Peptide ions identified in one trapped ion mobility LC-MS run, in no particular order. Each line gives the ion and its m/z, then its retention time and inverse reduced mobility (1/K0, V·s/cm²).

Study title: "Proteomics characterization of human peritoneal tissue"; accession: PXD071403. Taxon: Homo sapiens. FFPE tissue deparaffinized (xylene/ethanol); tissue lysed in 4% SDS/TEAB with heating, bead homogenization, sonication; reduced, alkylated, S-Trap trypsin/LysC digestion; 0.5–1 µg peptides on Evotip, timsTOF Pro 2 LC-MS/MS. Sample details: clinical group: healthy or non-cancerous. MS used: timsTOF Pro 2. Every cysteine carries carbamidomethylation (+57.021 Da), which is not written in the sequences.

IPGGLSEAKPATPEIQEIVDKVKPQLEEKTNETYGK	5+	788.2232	61.4	1.041
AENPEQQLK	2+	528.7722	10.7	0.870
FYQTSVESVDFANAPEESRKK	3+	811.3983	34.9	0.992
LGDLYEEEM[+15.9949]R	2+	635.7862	26.6	0.931
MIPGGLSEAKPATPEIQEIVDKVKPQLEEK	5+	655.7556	63.8	0.965
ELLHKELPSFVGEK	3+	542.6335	36.1	0.831
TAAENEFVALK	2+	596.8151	36.2	0.907
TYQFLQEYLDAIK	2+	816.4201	77.8	1.076
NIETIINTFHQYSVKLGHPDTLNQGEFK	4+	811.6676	73.1	0.972
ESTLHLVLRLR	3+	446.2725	44.0	0.762
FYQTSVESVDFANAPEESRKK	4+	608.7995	35.0	0.859
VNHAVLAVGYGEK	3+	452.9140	20.5	0.743
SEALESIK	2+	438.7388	16.4	0.793
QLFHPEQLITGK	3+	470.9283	47.2	0.817
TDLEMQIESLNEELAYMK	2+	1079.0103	82.3	1.219
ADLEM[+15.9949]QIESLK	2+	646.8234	56.3	0.952
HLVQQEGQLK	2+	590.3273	7.2	0.911
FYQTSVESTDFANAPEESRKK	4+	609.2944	28.2	0.860
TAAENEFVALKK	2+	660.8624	23.9	0.987